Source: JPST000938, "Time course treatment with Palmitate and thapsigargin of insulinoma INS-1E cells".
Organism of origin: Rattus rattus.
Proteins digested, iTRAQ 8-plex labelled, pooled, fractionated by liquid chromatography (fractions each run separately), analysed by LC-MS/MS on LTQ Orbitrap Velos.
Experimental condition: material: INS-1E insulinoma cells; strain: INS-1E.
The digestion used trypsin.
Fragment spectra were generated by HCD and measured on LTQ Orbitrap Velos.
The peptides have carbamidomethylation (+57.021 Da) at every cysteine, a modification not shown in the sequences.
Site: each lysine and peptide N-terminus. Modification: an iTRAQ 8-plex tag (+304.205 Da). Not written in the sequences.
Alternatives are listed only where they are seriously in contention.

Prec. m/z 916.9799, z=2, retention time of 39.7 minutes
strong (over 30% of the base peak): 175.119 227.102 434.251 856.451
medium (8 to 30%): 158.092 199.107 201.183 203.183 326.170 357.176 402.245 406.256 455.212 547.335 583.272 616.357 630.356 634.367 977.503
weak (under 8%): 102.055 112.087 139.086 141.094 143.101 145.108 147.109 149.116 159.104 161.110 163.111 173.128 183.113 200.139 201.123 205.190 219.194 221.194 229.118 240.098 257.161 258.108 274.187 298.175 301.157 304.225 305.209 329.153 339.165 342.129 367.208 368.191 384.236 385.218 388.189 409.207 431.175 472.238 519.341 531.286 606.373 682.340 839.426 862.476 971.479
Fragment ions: immonium E 102.055 | immonium R-NH3 112.087 | y1-NH3 158.092 | internal LS-CO 173.128 | y1 175.119 | internal LS-H2O 183.113 | internal PE-CO 199.107 | internal LS 201.123 | internal PE 227.102 | internal LD 229.118 | internal EQ-H2O 240.098 | y2-NH3 257.161 | internal EQ 258.108 | y2 274.187 | tag ion 305.209 | internal PEV 326.170 | internal VEQ-H2O 339.165 | internal DPE 342.129 | internal VEQ 357.176 | y3-H2O 384.236 | y3-NH3 385.218 | y3 402.245 | a1 406.256 | internal SLDD 431.175 | b1 434.251 | internal PEVE 455.212 | a2 519.341 | y4 531.286 | b2 547.335 | internal PEVEQ 583.272 | a3 606.373 | b3-H2O 616.357 | y5 630.356 | b3 634.367 | internal PEVEQV 682.340 | y7-NH3 839.426 | y7 856.451 | b5 862.476 | y8 971.479 | b6 977.503
Proposed peptides:
1) ELSLDDPEVEQVR [99%]
Mods: only the fixed ones | Calculated mass: 1831.9470 Da | Precursor error: -1.0 ppm | Intensity explained: 80% | Bonds covered: 10 of 12